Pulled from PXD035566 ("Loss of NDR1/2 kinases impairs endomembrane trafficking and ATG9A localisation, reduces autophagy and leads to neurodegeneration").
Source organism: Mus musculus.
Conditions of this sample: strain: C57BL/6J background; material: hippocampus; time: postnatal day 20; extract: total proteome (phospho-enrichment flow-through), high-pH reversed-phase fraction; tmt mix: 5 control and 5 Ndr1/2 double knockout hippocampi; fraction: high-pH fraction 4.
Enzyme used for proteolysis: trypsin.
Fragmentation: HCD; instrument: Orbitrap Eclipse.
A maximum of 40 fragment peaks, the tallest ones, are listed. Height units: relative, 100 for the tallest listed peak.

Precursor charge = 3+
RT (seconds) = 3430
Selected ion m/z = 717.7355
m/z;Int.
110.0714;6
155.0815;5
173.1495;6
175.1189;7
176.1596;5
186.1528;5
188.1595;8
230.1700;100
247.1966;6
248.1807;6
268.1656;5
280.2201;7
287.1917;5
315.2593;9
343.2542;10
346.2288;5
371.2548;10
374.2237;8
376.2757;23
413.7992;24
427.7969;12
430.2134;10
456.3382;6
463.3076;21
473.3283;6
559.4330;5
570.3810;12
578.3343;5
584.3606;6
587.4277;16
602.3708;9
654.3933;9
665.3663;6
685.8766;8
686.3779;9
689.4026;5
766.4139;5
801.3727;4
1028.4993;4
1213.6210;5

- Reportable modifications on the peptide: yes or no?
  Yes. Modification(s): a TMT 6/10/11-plex tag on the N-terminus, a TMT 6/10/11-plex tag on K1, carbamidomethylation on C6 and a TMT 6/10/11-plex tag on K13.

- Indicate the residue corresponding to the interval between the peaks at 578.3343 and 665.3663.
  A difference of 87.0320 is observed; it matches serine (S), residue mass 87.0320.

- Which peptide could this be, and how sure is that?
  1. (+229.16)-K(+229.16)PGIIC(+57.02)EETSDSK(+229.16) (confidence 99%)

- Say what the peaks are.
  230.1700 cleaved tag | 376.2757 y1 | 463.3076 y2 | 587.4277 b1 | 427.7969 b4 2+ | 371.2548 b3 2+ | 665.3663 y4 | 559.4330 a1 | 766.4139 y5 | 268.1656 int(PGI) | 578.3343 y3

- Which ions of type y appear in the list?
  y1, y2, y3, y4 and y5.

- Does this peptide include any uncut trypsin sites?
  There are none.

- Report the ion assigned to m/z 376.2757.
  What appears at m/z 376.2757 is y1, namely the last residue (K), charge 1+.